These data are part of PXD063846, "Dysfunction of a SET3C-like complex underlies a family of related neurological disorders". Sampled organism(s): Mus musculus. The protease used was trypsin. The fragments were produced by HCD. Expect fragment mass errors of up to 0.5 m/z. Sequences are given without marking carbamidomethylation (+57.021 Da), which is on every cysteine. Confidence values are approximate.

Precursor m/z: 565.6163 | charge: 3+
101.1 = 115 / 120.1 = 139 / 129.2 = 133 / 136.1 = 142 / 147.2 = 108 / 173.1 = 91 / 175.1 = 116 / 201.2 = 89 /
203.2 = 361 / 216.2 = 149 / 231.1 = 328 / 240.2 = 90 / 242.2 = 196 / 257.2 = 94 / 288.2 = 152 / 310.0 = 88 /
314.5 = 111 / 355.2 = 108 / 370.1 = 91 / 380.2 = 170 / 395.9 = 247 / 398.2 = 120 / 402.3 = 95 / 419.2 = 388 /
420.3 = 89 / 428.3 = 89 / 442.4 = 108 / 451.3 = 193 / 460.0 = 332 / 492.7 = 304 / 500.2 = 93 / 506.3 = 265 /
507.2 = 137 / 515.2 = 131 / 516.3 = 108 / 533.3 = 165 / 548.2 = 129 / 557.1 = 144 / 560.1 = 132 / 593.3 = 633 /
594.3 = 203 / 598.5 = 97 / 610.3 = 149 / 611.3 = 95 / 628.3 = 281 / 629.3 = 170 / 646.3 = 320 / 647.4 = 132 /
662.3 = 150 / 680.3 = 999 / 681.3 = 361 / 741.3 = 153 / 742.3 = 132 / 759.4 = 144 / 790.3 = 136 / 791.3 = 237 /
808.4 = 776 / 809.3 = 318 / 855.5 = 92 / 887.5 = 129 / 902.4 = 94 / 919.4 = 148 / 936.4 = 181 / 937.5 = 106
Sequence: TESQSLLQQSSSPFR 99%
Mods: none | Formula: C71H115N21O27 | Monoisotopic mass: 1693.8271 Da | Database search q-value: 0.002 | Source protein: Histone-lysine N-methyltransferase SETD5 (Setd5, Q5XJV7) | Order taken from the database: T1-E2, S3-S5, P13-F14
Identified fragments:
m/z 120.1: F immonium
m/z 175.1: y1+
m/z 203.2: a2+
m/z 231.1: b2+
m/z 380.2: b7++
m/z 402.3: y3-NH3+
m/z 419.2: y3+
m/z 420.3: y3+ isotope
m/z 506.3: y4+
m/z 515.2: b5-H2O+
m/z 533.3: b5+
m/z 593.3: y5+
m/z 594.3: y5+ isotope
m/z 628.3: b6-H2O+
m/z 646.3: b6+
m/z 647.4: b6+ isotope
m/z 662.3: y6-H2O+
m/z 680.3: y6+
m/z 681.3: y6+ isotope
m/z 759.4: b7+
m/z 791.3: y7-NH3+
m/z 808.4: y7+
m/z 809.3: y7+ isotope
m/z 887.5: b8+
m/z 919.4: y8-NH3+
m/z 936.4: y8+
m/z 937.5: y8+ isotope